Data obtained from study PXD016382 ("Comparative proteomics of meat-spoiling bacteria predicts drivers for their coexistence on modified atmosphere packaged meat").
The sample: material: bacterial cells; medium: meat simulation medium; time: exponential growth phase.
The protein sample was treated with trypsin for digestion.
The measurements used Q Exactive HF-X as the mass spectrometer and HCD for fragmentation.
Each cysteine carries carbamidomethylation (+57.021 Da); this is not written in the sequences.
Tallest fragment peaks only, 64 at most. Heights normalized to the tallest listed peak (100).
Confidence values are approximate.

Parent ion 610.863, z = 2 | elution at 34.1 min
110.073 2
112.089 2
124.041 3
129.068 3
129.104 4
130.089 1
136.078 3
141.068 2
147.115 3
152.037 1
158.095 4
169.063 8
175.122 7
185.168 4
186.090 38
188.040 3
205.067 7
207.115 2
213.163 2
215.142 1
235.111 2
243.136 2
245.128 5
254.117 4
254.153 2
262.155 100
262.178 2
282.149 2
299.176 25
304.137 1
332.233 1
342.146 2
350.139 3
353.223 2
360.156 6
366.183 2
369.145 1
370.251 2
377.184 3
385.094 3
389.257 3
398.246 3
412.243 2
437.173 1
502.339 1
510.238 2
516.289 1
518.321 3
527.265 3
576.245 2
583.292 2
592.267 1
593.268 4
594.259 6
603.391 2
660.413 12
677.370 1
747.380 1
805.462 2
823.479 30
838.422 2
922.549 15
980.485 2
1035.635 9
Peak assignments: 129.104 y1-H2O | 130.089 y1-NH3 | 136.078 immonium Y | 147.115 y1 | 158.095 a2 | 169.063 b2-NH3 | 185.168 internal LV-CO | 186.090 b2 | 213.163 internal LV | 215.142 internal TL | 282.149 b3-NH3 | 299.176 b3 | 332.233 y3 | 370.251 a4 | 389.257 y4 | 398.246 b4 | 412.243 y8^2 | 502.339 y5 | 518.321 y10^2 | 603.391 y6 | 660.413 y7 | 805.462 y8-H2O | 823.479 y8 | 922.549 y9 | 1035.635 y10
Best match: GQLVYGTLGGKK
Reliability: 99%
Mods: none | Precursor neutral mass: 1219.711 Da